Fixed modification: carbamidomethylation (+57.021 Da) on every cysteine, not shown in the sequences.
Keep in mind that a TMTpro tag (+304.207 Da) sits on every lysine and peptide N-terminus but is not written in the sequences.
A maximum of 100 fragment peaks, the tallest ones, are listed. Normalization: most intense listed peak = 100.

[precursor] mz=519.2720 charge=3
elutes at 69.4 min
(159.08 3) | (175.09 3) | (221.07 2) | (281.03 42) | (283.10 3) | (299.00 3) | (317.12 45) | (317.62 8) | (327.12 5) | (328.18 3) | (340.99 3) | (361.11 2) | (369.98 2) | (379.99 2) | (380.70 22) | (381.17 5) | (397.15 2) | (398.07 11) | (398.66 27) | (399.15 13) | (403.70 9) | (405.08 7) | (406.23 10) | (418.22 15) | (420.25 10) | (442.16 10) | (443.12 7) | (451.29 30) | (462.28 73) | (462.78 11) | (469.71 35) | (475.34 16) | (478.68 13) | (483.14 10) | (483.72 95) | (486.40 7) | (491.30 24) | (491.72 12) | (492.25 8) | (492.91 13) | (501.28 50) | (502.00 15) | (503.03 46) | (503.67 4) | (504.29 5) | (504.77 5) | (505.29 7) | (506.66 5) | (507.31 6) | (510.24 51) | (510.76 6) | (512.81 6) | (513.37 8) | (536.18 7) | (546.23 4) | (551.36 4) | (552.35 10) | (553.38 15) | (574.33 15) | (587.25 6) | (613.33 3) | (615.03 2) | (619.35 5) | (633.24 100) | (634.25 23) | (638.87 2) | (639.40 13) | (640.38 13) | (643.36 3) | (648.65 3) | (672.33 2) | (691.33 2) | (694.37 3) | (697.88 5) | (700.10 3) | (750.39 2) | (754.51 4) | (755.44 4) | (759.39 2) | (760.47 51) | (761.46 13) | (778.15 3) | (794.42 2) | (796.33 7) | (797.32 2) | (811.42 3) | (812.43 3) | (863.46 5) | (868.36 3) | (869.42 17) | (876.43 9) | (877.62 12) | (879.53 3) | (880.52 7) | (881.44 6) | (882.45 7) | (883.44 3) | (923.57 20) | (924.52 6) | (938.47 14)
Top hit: VAVWYPSCNR, secure
Modifications: only the fixed ones
Monoisotopic mass: 1554.7938 Da
Error: +0.3 ppm
Taxon: Streptomyces formicae
Order not fixed by the main ion series: V1-A2, S7-N9
Fragment annotation:
- W immonium, 159.08
- y1, 175.09
- y5++, 317.12
- y6++, 398.66
- b5++, 462.28
- b2, 475.34
- y7++, 491.72
- b6-H2O++, 502.00
- y4, 536.18
- b3, 574.33
- y5, 633.24
- y5 isotope, 634.25
- b4, 760.47
- b4 isotope, 761.46
- y6, 796.33
- y6 isotope, 797.32
- b5, 923.57
- b5 isotope, 924.52

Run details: Biological source: Streptomyces formicae. Biomass from SFM agar (5 days, cellophane) lysed in SDS, chloroform/methanol precipitation, trypsin digestion in SDC, TMT16plex labelling, pooled, high-pH reversed-phase fractionation, LC-MS/MS on Orbitrap Eclipse. Digestion enzyme: trypsin. For these measurements the instrument was Orbitrap Eclipse and fragmentation was done by CID. Fragment masses are of low resolution, good to about 0.5 m/z.